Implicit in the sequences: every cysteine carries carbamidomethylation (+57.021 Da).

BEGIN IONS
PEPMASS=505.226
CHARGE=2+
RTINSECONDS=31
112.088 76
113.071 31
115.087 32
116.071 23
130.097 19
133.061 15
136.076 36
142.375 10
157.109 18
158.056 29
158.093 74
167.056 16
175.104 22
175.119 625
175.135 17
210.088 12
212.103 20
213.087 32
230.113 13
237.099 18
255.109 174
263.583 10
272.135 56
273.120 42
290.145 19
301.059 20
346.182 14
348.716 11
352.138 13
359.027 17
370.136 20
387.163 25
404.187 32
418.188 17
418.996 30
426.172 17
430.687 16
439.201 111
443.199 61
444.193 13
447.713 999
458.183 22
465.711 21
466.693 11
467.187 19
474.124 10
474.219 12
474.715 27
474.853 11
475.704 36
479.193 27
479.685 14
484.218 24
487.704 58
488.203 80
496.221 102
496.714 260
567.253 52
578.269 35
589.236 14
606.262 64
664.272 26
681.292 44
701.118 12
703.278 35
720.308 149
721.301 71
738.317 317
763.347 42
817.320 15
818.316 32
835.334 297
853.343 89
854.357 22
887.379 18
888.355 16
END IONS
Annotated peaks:
175.119	y1
290.145	y2
404.187	y3
567.253	y4
681.292	y5
738.317	y6
447.713	y7^2+
272.135	b2
443.199	b4
606.262	b5
720.308	b6
835.334	b7
157.109	y1-H2O
158.093	y1-NH3
273.120	y2-NH3
387.163	y3-NH3
664.272	y5-NH3
439.201	y7-NH3^2+
255.109	b2-NH3
426.172	b4-NH3
589.236	b5-NH3
703.278	b6-NH3
817.320	b7-H2O
578.269	a5
496.221	precursor-H2O^2+
496.714	precursor-NH3^2+
112.088	Imm-R-NH3
136.076	Imm-Y
Ranked matches: {"DRGNYNDR": "high, 99%"}
PTMs: none; Residues whose order the peaks leave open: none

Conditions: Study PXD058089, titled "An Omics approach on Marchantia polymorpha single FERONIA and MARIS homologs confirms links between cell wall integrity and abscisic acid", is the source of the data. organism=Marchantia polymorpha. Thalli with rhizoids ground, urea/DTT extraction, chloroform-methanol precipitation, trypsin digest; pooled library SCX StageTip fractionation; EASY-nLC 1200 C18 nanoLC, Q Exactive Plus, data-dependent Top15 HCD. Digestion of the proteins employed trypsin. The peptide ions were fragmented by HCD; the mass spectrometer was Q Exactive Plus.